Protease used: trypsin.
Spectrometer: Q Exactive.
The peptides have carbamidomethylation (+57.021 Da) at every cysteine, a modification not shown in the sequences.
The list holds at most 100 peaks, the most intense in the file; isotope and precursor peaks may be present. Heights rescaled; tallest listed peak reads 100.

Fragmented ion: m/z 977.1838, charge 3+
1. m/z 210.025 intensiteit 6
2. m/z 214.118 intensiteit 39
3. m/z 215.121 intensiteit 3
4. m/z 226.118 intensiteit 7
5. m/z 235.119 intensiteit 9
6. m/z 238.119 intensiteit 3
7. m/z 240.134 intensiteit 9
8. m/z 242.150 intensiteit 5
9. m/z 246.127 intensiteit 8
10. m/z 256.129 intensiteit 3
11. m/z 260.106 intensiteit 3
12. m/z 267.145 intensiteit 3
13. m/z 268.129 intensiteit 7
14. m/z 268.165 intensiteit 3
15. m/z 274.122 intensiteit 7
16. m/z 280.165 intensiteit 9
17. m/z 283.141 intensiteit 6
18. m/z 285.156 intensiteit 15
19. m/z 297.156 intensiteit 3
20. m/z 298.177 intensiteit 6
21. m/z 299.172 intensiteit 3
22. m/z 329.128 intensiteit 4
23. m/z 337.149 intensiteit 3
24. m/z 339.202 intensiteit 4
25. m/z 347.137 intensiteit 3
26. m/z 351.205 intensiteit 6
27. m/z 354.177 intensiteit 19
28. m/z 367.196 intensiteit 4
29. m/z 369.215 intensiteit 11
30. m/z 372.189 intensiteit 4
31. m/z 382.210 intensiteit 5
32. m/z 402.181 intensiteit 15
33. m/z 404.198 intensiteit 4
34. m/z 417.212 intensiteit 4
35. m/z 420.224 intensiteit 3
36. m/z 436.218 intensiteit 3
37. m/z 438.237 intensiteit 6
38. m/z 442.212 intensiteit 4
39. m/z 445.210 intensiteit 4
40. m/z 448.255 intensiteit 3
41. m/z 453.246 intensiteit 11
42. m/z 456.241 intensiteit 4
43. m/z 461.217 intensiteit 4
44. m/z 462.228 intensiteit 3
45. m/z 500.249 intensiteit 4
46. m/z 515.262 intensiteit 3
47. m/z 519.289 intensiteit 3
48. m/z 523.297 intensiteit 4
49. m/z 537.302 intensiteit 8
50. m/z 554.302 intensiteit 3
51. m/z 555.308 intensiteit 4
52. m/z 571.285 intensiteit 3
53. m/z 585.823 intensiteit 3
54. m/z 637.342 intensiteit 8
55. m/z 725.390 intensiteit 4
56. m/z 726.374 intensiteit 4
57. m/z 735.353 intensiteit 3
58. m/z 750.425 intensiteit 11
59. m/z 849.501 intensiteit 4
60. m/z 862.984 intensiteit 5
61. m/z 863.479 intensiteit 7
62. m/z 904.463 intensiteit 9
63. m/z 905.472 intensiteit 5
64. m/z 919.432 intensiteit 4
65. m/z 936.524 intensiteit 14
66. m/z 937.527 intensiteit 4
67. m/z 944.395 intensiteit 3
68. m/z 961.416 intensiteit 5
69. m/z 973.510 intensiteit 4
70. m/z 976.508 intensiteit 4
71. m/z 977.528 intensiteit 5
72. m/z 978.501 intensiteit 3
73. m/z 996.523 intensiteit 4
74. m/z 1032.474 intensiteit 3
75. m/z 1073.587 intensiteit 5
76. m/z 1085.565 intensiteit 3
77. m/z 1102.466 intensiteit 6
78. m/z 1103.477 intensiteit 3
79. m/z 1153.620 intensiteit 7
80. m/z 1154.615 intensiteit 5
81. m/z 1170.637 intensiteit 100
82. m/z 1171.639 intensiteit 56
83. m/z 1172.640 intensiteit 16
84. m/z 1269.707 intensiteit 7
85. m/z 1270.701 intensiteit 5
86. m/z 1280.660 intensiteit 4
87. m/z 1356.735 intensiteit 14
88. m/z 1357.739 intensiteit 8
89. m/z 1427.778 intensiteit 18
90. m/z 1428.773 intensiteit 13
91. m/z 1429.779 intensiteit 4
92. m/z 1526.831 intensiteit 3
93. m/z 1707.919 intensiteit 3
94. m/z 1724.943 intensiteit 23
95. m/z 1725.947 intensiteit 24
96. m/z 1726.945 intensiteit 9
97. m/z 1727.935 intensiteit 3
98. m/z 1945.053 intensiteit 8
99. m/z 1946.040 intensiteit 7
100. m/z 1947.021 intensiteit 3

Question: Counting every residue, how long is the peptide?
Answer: It contains 27 residues.

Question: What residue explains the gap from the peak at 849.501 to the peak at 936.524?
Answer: Difference 87.023, in line with serine (S) (residue mass 87.032).

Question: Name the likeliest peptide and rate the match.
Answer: NVASVCLQIGYPTVASVPHSVINGYKR
Confidence in the match: confident, 99%

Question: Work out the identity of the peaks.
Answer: {"214.118": "b2", "215.121": "b2+i", "235.119": "internal-PH", "242.150": "internal-LQ", "246.127": "internal-CL-CO", "260.106": "internal-VC", "267.145": "b3-H2O", "268.129": "b3-NH3", "274.122": "internal-CL", "280.165": "internal-PTV-H2O", "285.156": "b3", "298.177": "internal-PTV", "299.172": "internal-QIG", "329.128": "internal-SVC-H2O", "347.137": "internal-SVC", "354.177": "b4-H2O", "369.215": "internal-PTVA", "372.189": "b4", "402.181": "internal-CLQ", "453.246": "b5-H2O", "515.262": "internal-CLQI", "523.297": "y4", "537.302": "y9^2", "585.823": "y10^2", "637.342": "y5", "750.425": "y6", "849.501": "y7", "862.984": "y16^2", "863.479": "y16^2+i", "936.524": "y8", "937.527": "y8+i", "1073.587": "y9", "1153.620": "y10-NH3", "1154.615": "y10-NH3+i", "1170.637": "y10", "1171.639": "y10+i", "1172.640": "y10+2i", "1269.707": "y11", "1270.701": "y11+i", "1356.735": "y12", "1357.739": "y12+i", "1427.778": "y13", "1428.773": "y13+i", "1429.779": "y13+2i", "1526.831": "y14", "1707.919": "y16-NH3", "1724.943": "y16", "1725.947": "y16+i", "1726.945": "y16+2i", "1727.935": "y16+3i", "1945.053": "y18", "1946.040": "y18+i"}

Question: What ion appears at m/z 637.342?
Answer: The peak at m/z 637.342 is y5: the last 5 residues (NGYKR), charge 1+.

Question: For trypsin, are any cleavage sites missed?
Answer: 1, namely after K26.

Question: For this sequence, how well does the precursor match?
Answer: The error is +0.5 ppm, given a calculated m/z of 977.1833.